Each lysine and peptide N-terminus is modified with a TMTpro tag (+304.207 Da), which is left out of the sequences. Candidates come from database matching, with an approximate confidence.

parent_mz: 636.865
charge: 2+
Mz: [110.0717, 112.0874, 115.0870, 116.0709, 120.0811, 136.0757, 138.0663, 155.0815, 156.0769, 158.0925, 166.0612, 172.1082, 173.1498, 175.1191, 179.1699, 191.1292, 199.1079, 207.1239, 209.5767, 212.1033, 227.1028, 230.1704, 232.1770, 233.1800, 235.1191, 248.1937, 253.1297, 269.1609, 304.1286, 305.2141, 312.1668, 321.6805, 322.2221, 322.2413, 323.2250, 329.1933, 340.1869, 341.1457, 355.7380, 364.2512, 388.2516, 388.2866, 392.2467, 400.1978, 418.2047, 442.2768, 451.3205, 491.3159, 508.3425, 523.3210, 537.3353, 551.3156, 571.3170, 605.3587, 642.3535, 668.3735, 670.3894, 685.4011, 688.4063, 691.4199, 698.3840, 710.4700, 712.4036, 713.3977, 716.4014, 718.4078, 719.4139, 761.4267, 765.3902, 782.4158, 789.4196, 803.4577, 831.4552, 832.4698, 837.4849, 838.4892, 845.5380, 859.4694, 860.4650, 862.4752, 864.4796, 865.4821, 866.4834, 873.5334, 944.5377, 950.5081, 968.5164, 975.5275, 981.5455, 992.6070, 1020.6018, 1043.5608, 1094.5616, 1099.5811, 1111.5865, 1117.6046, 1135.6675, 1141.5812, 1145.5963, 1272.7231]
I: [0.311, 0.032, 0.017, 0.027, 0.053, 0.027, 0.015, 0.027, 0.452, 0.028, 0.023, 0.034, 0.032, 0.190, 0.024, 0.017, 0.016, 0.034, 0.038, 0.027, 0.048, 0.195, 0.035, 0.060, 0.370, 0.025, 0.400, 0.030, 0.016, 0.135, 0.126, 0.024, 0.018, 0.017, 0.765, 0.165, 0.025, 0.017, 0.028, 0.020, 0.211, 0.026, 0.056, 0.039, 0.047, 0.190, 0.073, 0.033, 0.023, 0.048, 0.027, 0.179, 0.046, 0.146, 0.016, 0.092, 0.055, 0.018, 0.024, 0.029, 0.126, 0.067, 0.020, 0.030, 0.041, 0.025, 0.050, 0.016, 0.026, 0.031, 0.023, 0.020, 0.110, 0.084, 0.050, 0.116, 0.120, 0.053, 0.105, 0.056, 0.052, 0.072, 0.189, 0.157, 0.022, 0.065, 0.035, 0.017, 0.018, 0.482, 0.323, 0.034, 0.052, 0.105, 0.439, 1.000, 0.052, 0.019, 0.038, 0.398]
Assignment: SVNPEIPGR, probability 0.90
Elemental formula: C49[13C]7H94N14[15N]2O17
Calculated mass: 1271.7158 Da
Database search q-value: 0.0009
From protein: SH3 domain-containing protein 19 (SH3D19, Q5HYK7)
Neutral mass: 1271.715 Da
Residues whose order the peaks leave open: P7-G8
Explained peaks: Imm-R-NH3 (112.09), y1-NH3+ (158.09), y1+ (175.12), cleaved tag (305.21), y3-NH3+ (312.17), y3+ (329.19), a1+ (364.25), b1+ (392.25), y4+ (442.28), b2+ (491.32), y5+ (571.32), b3+ (605.36), y6+ (668.37), y7-NH3+ (765.39), y7+ (782.42), a5+ (803.46), b5+ (831.46), b6+ (944.54), prec+ (1272.72)

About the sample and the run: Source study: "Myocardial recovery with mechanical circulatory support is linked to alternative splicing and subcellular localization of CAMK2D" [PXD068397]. The sample analysed here came from Homo sapiens. The digest was prepared with trypsin. Instrument of acquisition: Q Exactive HF-X. Processing: isotope clusters collapsed and converted to charge 1; other peaks left as measured.